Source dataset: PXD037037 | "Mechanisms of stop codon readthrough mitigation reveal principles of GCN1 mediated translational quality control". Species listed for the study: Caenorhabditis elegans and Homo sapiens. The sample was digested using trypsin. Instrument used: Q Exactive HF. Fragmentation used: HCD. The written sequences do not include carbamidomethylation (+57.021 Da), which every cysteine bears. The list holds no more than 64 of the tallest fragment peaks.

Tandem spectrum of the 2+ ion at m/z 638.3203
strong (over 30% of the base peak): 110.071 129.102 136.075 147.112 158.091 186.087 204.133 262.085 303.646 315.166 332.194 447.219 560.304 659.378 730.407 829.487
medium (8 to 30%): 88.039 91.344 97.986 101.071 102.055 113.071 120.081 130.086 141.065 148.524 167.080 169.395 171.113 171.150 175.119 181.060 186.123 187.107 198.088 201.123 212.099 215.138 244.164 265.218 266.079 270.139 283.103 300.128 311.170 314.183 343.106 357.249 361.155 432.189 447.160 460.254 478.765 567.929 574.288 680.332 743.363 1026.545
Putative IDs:
1) NANM[+15.9949]VAVLDQGK, confident
Molecular formula: C52H90N16O19S; Error: -2.2 ppm; Intensity explained: 62%; Backbone bonds with an ion: 10 of 11; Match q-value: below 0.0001; Organism: Homo sapiens; Neutral mass: 1274.626 Da; Order not shown by the fragments: N1-A2
Labelled peaks: 88.039 is Imm-D | 101.071 is Imm-Q | 129.102 is y1-H2O | 130.086 is y1-NH3 | 147.112 is y1 | 158.091 is a2 | 171.113 is internal VA | 186.087 is b2 | 186.123 is y2-H2O | 187.107 is y2-NH3 | 204.133 is y2 | 262.085 is internal NM[+15.9949] | 283.103 is b3-NH3 | 300.128 is b3 | 314.183 is y3-H2O | 315.166 is y3-NH3 | 332.194 is y3 | 361.155 is internal NM[+15.9949]V | 432.189 is internal ANM[+15.9949]V | 447.160 is b4 | 447.219 is y4 | 560.304 is y5 | 659.378 is y6 | 730.407 is y7 | 829.487 is y8